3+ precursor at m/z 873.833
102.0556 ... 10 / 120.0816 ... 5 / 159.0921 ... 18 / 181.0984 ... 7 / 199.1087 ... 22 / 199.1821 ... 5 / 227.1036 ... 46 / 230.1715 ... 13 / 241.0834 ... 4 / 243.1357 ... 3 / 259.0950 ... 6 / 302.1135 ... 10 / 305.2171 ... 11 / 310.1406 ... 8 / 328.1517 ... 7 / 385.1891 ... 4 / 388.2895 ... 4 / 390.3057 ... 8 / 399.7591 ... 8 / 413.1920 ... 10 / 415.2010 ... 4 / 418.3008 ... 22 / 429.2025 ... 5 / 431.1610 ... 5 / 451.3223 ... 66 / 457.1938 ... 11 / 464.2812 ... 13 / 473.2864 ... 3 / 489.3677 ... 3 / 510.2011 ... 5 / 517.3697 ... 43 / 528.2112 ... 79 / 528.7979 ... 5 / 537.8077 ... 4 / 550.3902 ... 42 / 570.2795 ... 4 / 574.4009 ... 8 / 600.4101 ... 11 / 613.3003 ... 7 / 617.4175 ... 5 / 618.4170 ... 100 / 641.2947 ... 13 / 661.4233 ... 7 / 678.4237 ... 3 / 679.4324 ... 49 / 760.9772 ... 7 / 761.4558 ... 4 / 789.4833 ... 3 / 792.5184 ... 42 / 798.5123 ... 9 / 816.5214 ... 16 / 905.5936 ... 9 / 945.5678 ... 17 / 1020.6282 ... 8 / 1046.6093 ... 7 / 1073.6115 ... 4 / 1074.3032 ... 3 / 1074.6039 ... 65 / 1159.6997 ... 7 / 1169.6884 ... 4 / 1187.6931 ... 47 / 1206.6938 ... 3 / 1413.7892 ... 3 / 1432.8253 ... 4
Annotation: [(451.32, "y1"), (550.39, "y2"), (679.43, "y3"), (792.52, "y4"), (905.59, "y5"), (1020.63, "y6"), (1206.69, "y7"), (1432.83, "y9"), (418.30, "b1"), (517.37, "b2"), (618.42, "b3"), (816.52, "b5"), (945.57, "b6"), (1074.60, "b7"), (1187.69, "b8"), (1413.79, "b10"), (661.42, "y3-H2O"), (600.41, "b3-H2O"), (798.51, "b5-H2O"), (1169.69, "b8-H2O"), (390.31, "a1"), (489.37, "a2"), (1046.61, "a7"), (1159.70, "a8"), (181.10, "internal TP-H2O"), (199.11, "internal TP"), (227.10, "internal PE"), (241.08, "internal EE-H2O"), (243.14, "internal EL"), (259.10, "internal EE"), (302.11, "internal WD"), (310.14, "internal PTE-H2O"), (328.15, "internal PTE"), (415.20, "internal WDI"), (429.20, "internal TPTE"), (431.16, "internal EWD"), (457.19, "internal PTEE"), (528.21, "internal PEWD"), (570.28, "internal PTEEL"), (641.29, "internal PEWDI"), (102.06, "E immonium"), (159.09, "W immonium"), (305.22, "intact tag")]
Candidate peptides:
- [TMTpro]-LVTPTEELPEWDIIEVK[TMTpro] | 0.99
Mods: a TMTpro tag on the N-terminus and a TMTpro tag on K17
Theoretical neutral mass: 2618.4704 Da
Backbone bonds with an ion: 14 of 16
Protein: WD repeat-containing protein 41 (Wdr41, Q3UDP0)
Position in protein: 200-216
Protein's organism: Mus musculus
Precursor neutral mass: 2618.477 Da
Residues whose order the peaks leave open: P4-T5, P9-E10

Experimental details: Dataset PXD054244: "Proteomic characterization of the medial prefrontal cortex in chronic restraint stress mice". Source organism: Mus musculus. Sample details: material: medial prefrontal cortex. The digestion used trypsin. Run on Orbitrap Fusion Lumos.